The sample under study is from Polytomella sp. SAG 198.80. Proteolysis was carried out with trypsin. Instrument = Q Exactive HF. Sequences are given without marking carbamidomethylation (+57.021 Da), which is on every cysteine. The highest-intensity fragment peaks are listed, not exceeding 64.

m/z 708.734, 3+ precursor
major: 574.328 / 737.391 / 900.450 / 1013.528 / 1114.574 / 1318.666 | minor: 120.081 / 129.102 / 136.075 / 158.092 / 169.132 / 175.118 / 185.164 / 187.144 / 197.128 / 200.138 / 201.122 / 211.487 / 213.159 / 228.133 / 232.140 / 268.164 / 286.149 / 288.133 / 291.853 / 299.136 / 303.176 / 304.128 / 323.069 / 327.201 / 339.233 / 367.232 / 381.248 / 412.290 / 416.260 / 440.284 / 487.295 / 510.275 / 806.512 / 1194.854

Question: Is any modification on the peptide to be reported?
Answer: No, none.

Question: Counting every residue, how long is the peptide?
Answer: Its length is 20 residues.

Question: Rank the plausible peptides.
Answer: VLNLPVAVGFTLYYSALAGR, 0.99

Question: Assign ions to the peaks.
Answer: imm(F) = 120.081, imm(Y) = 136.075, y1-NH3 = 158.092, int. PV-CO = 169.132, y1 = 175.118, a2 = 185.164, int. PV = 197.128, int. LN-CO = 200.138, b2 = 213.159, int. LN = 228.133, y2 = 232.140, int. PVA = 268.164, y3-NH3 = 286.149, y3 = 303.176, b3 = 327.201, int. PVAV = 367.232, int. LPVA = 381.248, a4 = 412.290, y4 = 416.260, b4 = 440.284, y5 = 487.295, y6 = 574.328, y7 = 737.391, b8 = 806.512, y8 = 900.450, y9 = 1013.528, y10 = 1114.574, y12 = 1318.666

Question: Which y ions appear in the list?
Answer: y1, y2, y3, y4, y5, y6, y7, y8, y9, y10 and y12.

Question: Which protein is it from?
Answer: ADP,ATP carrier protein (PPAR00522_LOCUS7774, A0A7S0UWW6, Polytomella parva), residues 137 to 156; number of other genes with the same peptide: 1.

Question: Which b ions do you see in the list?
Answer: b2, b3, b4 and b8.